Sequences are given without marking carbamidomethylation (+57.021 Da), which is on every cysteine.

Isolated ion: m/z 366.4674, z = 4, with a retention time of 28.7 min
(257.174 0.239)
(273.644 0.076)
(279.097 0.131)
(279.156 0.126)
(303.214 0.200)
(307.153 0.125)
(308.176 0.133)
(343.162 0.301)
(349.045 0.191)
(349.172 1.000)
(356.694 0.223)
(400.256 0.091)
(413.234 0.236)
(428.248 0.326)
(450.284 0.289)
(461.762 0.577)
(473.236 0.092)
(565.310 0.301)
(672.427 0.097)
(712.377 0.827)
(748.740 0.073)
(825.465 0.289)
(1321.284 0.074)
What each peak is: 303.214 (y2), 308.176 (y7³⁺), 356.694 (y5²⁺), 400.256 (a4), 413.234 (y6²⁺), 428.248 (b4), 450.284 (y3), 461.762 (y7²⁺), 473.236 (internal PLFD), 565.310 (y4), 712.377 (y5), 825.465 (y6)
Peptide candidates:
#1 LKGELPLFDFKR, secure, 99%
Mods: none | Calculated mass: 1461.8344 Da | Mass error: +4.2 ppm | Bonds covered: 7 of 11 | Residues the ladder does not order: L1-E4, K11-R12

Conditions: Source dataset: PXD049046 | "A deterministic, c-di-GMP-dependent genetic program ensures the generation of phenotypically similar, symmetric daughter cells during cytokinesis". Source organism: Myxococcus xanthus. The study asks how the diguanylate cyclase DmxA is recruited to the cell division site in Myxococcus xanthus and how its cytokinesis-timed c-di-GMP burst yields phenotypically similar daughter cells. Proximity labelling with miniTurbo-tagged baits (DmxA, FtsK) versus an sfGFP-miniTurbo control was used in cephalexin-treated cells to find divisome partners. Recorded for this sample: material: cells; treatment: biotin 100 µM and cephalexin 35 µg/ml; time: 4 h; medium: 1% CTT liquid medium; extract: streptavidin enrichment of biotinylated proteins, on-bead tryptic digest. Proteolytic enzyme: trypsin. These are HCD spectra acquired on Orbitrap Exploris 480.